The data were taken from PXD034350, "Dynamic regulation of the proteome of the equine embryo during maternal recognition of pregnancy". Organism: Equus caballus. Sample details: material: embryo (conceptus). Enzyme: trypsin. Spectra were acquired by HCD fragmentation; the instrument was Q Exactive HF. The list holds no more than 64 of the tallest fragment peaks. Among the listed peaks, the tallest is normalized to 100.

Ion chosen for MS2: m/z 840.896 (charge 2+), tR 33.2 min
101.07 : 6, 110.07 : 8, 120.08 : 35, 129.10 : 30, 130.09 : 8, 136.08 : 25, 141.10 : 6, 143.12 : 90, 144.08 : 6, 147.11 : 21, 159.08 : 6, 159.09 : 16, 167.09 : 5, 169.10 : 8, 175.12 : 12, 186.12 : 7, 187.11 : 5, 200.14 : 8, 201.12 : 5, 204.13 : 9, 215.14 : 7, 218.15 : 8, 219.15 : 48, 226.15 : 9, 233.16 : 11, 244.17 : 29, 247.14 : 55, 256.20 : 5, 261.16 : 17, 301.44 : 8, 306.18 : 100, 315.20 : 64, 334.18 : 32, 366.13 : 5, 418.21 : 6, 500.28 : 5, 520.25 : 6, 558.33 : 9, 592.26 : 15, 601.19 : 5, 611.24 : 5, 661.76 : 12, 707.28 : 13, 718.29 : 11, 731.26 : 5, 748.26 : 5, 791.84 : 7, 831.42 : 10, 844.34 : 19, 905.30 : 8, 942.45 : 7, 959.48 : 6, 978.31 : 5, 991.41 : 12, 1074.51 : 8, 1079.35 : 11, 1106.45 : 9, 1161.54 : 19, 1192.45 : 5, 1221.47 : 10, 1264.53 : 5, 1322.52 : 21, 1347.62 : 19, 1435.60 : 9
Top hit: (+57.02)-LYWSDQGTDSGVPAK
Reliability: favoured
Neutral mass: 1679.777 Da
Fragment assignments: immonium Q (101.07), y1-18 (129.10), y1-17 (130.09), immonium Y (136.08), int PA-28 (141.10), a1 (143.12), y1 (147.11), int GT (159.08), immonium W (159.09), int PA (169.10), y2-18 (200.14), y2-17 (201.12), y2 (218.15), a2 (306.18), y3 (315.20), b2 (334.18), b3 (520.25), y6 (558.33), y9 (831.42), y10-17 (942.45), y10 (959.48), b8-17 (991.41), y11 (1074.51), b9-17 (1106.45), y12 (1161.54), y13 (1347.62)